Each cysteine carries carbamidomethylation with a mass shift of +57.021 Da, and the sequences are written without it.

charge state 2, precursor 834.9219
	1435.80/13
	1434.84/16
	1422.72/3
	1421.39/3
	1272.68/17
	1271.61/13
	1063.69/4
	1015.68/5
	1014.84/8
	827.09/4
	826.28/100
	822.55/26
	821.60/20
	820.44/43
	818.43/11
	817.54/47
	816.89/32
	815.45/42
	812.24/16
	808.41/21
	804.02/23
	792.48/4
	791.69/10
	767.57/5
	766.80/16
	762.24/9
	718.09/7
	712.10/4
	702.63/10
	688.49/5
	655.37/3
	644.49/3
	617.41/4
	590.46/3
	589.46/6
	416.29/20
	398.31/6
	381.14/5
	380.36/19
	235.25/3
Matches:
* HPYAWPVTKPEDTK	very strong
Elemental formula: C78H113N19O22
Monoisotopic mass: 1667.8308 Da
Backbone bonds with an ion: 6 of 13
Source protein: Glucose-6-phosphate 1-dehydrogenase (ZWF1, P11412)
Species: Saccharomyces cerevisiae
Residues the ladder does not order: A4-W5, P6-K9, P10-T13
Ions assigned:
589.46: y5
1014.84: y9
1271.61: y11
1434.84: y12
718.09: y12^2+
766.80: y13^2+
235.25: b2
398.31: b3
655.37: b5
762.24: b13^2+
380.36: b3-H2O
1063.69: b9-NH3
702.63: b12-H2O^2+
826.28: precursor-H2O^2+
1015.68: y9 isotope
1435.80: y12 isotope

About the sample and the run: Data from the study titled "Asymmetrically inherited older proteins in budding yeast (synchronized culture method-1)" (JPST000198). Sample species: Saccharomyces cerevisiae. Sample details: material: mother cells; treatment: alpha-factor synchronization; time: one cell cycle after G1 release; fraction: fraction 12. Enzyme: trypsin. For these measurements the instrument was LTQ Orbitrap. Fragment masses are of low resolution, good to about 0.5 m/z.